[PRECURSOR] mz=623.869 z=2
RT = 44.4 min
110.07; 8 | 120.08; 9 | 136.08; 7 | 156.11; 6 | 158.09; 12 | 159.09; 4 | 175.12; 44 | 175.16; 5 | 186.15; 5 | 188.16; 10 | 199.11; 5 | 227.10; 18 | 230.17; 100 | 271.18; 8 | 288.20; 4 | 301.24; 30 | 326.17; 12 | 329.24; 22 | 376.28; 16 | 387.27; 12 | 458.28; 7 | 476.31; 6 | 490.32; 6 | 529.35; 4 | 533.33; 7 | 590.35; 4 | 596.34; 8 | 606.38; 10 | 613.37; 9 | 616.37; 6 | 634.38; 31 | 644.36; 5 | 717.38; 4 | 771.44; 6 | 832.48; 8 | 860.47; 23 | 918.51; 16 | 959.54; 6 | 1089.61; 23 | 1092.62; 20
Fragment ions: Imm-F at 120.08, y(1)-NH3+ at 158.09, y(1)+ at 175.12, int TP at 199.11, int PE at 227.10, whole tag at 230.17, y(2)-NH3+ at 271.18, y(2)+ at 288.20, a(1)+ at 301.24, int PEV at 326.17, b(1)+ at 329.24, y(3)+ at 387.27, b(2)+ at 476.31, b(3)+ at 533.33, y(5)-NH3+ at 596.34, a(4)+ at 606.38, y(5)+ at 613.37, b(4)-H2O+ at 616.37, b(4)+ at 634.38, y(7)+ at 771.44, a(6)+ at 832.48, b(6)+ at 860.47, y(8)+ at 918.51, b(7)+ at 959.54
ID: (tmt)-VFGTPEVLR
How sure: 99%
Molecular formula: C55[13C]4H96N13[15N]O15; Calculated mass: 1245.7284 Da; From protein: EH domain-containing protein 2b (ehd2b, Q6P3J7); Residues: 241-249; Neutral mass: 1245.723 Da; Order not fixed by the main ion series: P5-E6

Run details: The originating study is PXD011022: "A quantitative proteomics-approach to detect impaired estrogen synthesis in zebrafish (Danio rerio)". The sample material stems from Danio rerio. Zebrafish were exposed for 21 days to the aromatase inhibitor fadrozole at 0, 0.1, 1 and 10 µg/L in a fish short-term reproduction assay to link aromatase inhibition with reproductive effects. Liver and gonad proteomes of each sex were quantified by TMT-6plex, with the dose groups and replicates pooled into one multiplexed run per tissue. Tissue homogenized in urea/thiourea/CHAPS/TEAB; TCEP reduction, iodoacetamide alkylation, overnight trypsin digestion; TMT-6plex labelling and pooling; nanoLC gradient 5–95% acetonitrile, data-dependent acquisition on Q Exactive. Sample details: material: testis; time: 21 days exposure. The sample was digested using trypsin. Analysis was carried out on Q Exactive.